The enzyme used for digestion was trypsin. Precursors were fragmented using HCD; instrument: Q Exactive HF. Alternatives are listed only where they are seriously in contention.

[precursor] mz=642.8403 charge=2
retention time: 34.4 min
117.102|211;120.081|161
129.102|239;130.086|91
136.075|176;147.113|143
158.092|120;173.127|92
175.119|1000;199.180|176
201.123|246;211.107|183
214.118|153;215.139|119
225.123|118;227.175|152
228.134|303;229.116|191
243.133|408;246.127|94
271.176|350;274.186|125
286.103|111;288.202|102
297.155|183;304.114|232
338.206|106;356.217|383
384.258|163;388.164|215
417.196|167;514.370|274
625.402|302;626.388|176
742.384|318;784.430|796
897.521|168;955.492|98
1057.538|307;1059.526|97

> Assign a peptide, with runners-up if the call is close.
VQC(cam)LPANVEVR
P(correct): 0.99

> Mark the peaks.
y1: 175.119
y2: 274.186
y7: 784.430
y8: 897.521
y9: 1057.538
b2: 228.134
b3: 388.164
y1-17: 158.092
b2-17: 211.107

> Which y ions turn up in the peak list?
y1, y2, y7, y8 and y9.